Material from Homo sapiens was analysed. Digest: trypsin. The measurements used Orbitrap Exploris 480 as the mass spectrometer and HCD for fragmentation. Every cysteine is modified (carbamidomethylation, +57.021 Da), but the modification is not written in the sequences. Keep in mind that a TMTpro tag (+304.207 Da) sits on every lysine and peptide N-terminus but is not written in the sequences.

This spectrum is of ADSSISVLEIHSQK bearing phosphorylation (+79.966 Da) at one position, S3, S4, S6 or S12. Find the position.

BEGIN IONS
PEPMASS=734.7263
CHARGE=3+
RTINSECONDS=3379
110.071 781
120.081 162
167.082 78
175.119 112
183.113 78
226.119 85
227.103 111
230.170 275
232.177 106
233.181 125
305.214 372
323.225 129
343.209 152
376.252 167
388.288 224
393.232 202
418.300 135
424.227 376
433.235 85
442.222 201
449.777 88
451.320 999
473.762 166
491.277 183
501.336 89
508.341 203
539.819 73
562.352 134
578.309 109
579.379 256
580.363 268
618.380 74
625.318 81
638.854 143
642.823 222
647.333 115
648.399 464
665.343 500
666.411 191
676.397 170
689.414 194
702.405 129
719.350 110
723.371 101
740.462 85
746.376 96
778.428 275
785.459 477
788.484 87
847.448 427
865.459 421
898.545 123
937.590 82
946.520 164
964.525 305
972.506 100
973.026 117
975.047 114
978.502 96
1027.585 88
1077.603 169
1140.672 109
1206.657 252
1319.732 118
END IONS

S12, not S6, is consistent with b6 at 865.459, b7 at 964.525 and b9 at 1206.657. b4 at 665.343, b6 at 865.459 and b7 at 964.525: consistent with S12, not with S4. The ions b4 at 665.343, b6 at 865.459 and b7 at 964.525 fit S12 and not S3. The modification is assigned to S12: ADSSISVLEIHS[+79.9663]QK.

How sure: firm
Explained peaks: 110.071 immonium H; 305.214 whole tag; 376.252 b1; 393.232 y4-H3PO4++; 442.222 y4++; 449.777 y5-H3PO4++; 451.320 y1; 491.277 b2; 562.352 y2-NH3; 578.309 b3; 579.379 y2; 647.333 b4-H2O; 648.399 y3-H3PO4; 665.343 b4; 746.376 y3; 778.428 b5; 785.459 y4-H3PO4; 847.448 b6-H2O; 865.459 b6; 898.545 y5-H3PO4; 946.520 b7-H2O; 964.525 b7; 978.502 y5-H2O; 1027.585 y6-H3PO4; 1077.603 b8; 1140.672 y7-H3PO4; 1206.657 b9; 1319.732 b10